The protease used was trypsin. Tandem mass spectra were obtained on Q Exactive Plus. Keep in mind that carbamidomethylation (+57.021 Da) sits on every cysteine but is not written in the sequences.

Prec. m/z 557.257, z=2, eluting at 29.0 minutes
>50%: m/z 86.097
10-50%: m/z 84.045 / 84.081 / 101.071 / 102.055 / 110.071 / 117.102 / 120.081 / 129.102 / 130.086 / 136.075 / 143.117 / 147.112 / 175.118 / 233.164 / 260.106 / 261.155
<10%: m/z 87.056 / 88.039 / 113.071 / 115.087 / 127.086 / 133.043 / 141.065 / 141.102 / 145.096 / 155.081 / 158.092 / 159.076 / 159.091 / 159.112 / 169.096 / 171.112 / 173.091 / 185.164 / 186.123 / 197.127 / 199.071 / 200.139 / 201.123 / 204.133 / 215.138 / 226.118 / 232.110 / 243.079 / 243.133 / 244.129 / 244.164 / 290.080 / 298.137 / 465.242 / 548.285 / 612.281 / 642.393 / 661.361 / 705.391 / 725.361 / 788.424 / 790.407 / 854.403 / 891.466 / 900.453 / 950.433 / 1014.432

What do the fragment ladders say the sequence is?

Neutral precursor mass: 1112.499 Da, from m/z 557.257 at charge 2+.

y ladder from the C-terminus, baseline water + proton = 19.018:
y1 147.112: +128.094 = K
y2 261.155: +114.043 = N
y4 465.242: +204.087 = a gap (could be F + G, in either order)
y5 612.281: +147.039 = M(+15.99)
y6 725.361: +113.080 = L/I
y7 854.403: +129.042 = E
y8 1014.432: +160.029 = C(+57.02)
Intact peptide (MH+) less the final y ion: 99.07 = V

Sequence with mass gaps: VCELM[Oxidation]<gap 204.087>NK. Read L as L or I.

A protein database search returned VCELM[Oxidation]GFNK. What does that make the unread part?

204.087 Da is GF, whose residues add up to 204.090.
The peptide's calculated mass is 1112.499 Da.

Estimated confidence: very high
Assigned peaks: 84.045 imm E-H2O; 84.081 imm K-NH3; 86.097 imm L/I; 87.056 imm N; 102.055 imm E; 120.081 imm F; 129.102 y1-H2O; 130.086 y1-NH3; 133.043 imm C(cam); 147.112 y1; 232.110 a2; 244.129 y2-NH3; 260.106 b2; 261.155 y2; 465.242 y4; 612.281 y5; 661.361 y6-CH4SO; 725.361 y6; 790.407 y7-CH4SO; 854.403 y7; 950.433 y8-CH4SO; 1014.432 y8